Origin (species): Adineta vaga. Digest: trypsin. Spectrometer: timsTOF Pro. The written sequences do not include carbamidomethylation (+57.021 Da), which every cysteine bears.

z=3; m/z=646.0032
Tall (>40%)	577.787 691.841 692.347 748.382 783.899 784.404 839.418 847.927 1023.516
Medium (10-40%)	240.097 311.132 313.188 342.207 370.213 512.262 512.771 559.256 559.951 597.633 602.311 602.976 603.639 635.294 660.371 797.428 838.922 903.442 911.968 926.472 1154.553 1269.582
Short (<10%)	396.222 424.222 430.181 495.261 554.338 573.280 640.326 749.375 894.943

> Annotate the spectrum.
y14 2+ (847.927), y11 2+ isotope (692.347), y13 2+ isotope (784.404), y11 2+ (691.841), y13 2+ (783.899), y14-NH3 2+ (839.418), y8 (1023.516), y12 2+ (748.382), y9 2+ (577.787), y7 (926.472), y10 2+ (635.294), y15-NH3 2+ (903.442), y8 2+ (512.262), y6 (797.428), y14-H2O 2+ (838.922), y5 (660.371), b3 (370.213), y10 (1269.582), y15 2+ (911.968), y9 (1154.553), int QAI (313.188), precursor-NH3 3+ (640.326), b5 (554.338), b4-NH3 (424.222)

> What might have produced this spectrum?
IQQAILDMPEHDEIKR, 99%

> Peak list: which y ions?
y5, y6, y7, y8, y9, y10, y11, y12, y13, y14 and y15.